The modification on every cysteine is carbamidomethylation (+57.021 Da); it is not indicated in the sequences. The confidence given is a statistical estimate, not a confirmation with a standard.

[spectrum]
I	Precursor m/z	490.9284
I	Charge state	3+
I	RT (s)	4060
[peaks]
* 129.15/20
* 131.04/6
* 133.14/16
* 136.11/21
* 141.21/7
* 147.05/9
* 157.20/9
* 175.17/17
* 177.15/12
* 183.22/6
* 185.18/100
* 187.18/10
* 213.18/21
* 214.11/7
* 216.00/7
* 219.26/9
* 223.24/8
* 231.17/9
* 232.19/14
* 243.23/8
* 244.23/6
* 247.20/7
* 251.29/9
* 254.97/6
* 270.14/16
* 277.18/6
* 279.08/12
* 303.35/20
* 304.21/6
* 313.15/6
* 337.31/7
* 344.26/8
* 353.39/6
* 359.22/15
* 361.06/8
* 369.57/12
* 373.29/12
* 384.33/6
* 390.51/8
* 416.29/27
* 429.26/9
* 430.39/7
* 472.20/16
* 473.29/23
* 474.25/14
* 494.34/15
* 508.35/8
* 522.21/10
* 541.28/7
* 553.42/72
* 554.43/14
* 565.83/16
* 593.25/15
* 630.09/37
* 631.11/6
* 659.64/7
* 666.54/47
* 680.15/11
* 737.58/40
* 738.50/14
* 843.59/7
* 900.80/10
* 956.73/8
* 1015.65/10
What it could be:
1. LVGADDYALHLAGR 99%
Mods: none
Formula: C65H103N19O20
Bonds covered: 11 of 13
Protein's organism: Deinococcus radiodurans
Precursor neutral mass: 1469.763 Da
Stretches of unproven order: L1-V2, D6-Y7
Peak labels: y1 +R at 175.17 | y2 +G at 232.19 | y3 +A at 303.35 | y4 +L at 416.29 | y5 +H at 553.42 | y6 +L at 666.54 | y7 +A at 737.58 | y7^2+ at 369.57 | y9 +DY at 1015.65 | y9^2+ at 508.35 | y10^2+ +D at 565.83 | y12^2+ +GA at 630.09 | b2 +LV at 213.18 | b3 +G at 270.14 | y1-H2O at 157.20 | a2 at 185.18 | Y immonium at 136.11 | y5 M+1 at 554.43 | y7 M+1 at 738.50

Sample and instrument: The digestion used trypsin. Fragmentation | HCD. The fragment scans are low resolution (about ±0.5 m/z).